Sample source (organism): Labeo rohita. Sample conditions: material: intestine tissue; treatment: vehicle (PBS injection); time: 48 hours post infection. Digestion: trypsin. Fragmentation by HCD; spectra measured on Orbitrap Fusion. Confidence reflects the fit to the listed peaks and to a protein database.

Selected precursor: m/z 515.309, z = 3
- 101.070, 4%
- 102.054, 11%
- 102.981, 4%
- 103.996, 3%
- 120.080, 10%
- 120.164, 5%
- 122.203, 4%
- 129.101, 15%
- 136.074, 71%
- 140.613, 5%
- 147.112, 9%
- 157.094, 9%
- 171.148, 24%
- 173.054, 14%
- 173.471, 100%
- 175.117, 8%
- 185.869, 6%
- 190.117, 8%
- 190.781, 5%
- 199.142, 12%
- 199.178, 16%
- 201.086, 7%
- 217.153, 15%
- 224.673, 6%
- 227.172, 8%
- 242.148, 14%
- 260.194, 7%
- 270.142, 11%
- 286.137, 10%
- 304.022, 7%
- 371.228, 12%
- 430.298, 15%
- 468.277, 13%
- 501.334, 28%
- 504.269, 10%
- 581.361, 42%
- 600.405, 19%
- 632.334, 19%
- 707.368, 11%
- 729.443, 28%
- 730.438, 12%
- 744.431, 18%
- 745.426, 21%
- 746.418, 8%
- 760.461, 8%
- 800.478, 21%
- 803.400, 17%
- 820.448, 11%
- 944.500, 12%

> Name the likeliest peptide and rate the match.
1. KLEPIYAEVAGLLK	99%

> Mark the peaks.
147.112  y1
260.194  y2
430.298  y4
501.334  y5
600.405  y6
729.443  y7
800.478  y8
371.228  b3
468.277  b4
581.361  b5
944.500  b8
129.101  y1-H2O
242.148  internal-AGL
102.054  Imm-E
136.074  Imm-Y

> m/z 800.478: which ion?
The signal at m/z 800.478 is annotated y8: the last 8 residues (AEVAGLLK), charge 1+.